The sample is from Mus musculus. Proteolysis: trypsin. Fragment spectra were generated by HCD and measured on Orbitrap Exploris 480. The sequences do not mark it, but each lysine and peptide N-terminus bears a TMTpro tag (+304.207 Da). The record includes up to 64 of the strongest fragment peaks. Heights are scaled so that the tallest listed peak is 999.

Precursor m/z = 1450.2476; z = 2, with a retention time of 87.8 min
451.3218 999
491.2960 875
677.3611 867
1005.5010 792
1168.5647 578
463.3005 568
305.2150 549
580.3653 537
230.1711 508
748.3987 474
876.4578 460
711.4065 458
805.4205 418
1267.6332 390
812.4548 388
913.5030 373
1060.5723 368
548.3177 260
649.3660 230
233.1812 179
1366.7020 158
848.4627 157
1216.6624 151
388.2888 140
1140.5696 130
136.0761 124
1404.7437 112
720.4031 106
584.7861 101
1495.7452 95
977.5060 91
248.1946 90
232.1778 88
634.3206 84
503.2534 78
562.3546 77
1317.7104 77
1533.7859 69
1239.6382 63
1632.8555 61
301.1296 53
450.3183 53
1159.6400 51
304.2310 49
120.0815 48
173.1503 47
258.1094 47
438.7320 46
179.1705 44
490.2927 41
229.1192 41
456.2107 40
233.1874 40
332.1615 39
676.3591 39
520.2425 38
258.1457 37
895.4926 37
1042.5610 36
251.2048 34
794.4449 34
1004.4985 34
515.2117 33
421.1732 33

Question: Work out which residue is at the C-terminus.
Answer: Lysine, i.e. K.

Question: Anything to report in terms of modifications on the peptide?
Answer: Nope.

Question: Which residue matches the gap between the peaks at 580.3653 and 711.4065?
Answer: Gap 131.0412: methionine (M), residue mass 131.0405.

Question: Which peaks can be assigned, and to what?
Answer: Imm-F at 120.0815; Imm-Y at 136.0761; int. VE at 229.1192; int. GEA at 258.1094; int. TGV at 258.1457; whole tag at 305.2150; int. GAEY at 421.1732; y1 at 451.3218; a1 at 463.3005; b1 at 491.2960; b2 at 548.3177; y2-H2O at 562.3546; y2 at 580.3653; a3 at 649.3660; b3 at 677.3611; y3 at 711.4065; a4 at 720.4031; b4 at 748.3987; y4-H2O at 794.4449; b5 at 805.4205; y4 at 812.4548; a6 at 848.4627; b6 at 876.4578; y5-H2O at 895.4926; y5 at 913.5030; a7 at 977.5060; b7 at 1005.5010; y6-H2O at 1042.5610; y6 at 1060.5723; a8 at 1140.5696; y7 at 1159.6400; b8 at 1168.5647; y8 at 1216.6624; a9 at 1239.6382; b9 at 1267.6332; y9 at 1317.7104; b10 at 1366.7020; y10 at 1404.7437; b11 at 1495.7452; y11 at 1533.7859; y12 at 1632.8555

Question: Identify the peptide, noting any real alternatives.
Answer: {"WGEAGAEYVVESTGVFTTMEK": "99%"}